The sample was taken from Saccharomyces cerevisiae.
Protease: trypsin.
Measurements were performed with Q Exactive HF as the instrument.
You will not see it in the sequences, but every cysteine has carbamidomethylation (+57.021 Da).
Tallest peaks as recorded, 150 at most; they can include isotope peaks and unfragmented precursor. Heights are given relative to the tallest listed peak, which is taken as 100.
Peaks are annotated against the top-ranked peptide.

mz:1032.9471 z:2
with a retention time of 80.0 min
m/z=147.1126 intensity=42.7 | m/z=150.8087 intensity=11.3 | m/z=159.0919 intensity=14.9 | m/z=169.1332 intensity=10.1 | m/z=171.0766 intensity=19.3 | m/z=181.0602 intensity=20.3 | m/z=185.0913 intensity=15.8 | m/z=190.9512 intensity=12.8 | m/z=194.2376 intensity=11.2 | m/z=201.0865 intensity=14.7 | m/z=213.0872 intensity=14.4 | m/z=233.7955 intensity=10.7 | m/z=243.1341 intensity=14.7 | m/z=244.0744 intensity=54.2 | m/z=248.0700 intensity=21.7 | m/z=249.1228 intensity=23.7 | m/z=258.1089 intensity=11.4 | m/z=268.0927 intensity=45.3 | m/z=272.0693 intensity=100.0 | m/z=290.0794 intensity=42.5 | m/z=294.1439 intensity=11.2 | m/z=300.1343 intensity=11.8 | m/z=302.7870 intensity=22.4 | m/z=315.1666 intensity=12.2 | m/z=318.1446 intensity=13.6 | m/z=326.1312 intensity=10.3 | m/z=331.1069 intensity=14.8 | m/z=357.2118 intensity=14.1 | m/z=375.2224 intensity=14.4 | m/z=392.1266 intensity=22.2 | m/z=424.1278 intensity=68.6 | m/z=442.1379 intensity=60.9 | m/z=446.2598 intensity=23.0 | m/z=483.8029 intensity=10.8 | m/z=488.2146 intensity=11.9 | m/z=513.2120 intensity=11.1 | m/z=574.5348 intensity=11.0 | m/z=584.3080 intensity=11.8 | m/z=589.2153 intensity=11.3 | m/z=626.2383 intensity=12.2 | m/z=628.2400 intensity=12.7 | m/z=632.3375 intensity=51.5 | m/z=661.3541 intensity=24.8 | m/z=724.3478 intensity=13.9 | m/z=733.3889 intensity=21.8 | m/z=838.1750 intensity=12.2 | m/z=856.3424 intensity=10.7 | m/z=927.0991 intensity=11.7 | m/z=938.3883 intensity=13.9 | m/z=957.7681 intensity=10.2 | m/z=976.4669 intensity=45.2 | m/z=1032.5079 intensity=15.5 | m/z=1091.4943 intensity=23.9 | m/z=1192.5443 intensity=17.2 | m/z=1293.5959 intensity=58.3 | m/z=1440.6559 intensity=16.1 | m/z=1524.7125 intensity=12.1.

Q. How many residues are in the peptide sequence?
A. The peptide has 18 residues.

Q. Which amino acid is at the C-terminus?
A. K = lysine.

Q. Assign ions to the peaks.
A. y1 = 147.11 | y3 = 375.22 | y4 = 446.26 | y5 = 632.34 | y6 = 733.39 | y9 = 976.47 | y10 = 1091.49 | y11 = 1192.54 | y12 = 1293.60 | y13 = 1440.66 | b2 = 290.08 | y3-H2O = 357.21 | b2-H2O = 272.07 | internal-ETWA = 488.21 | immonium W = 159.09

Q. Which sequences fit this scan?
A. ECSTFFTTDGGETWAEVK (prob. 99%)

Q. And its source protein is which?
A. Vacuolar protein sorting/targeting protein VPS10 (PEP1, P32319), residues 1139 to 1156.

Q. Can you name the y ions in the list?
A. y1, y3, y4, y5, y6, y9, y10, y11, y12 and y13.

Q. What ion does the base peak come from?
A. m/z: 272.0693 | Ion: b2-H2O | Description: the first 2 residues (EC), charge 1+ after loss of water

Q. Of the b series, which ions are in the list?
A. b2.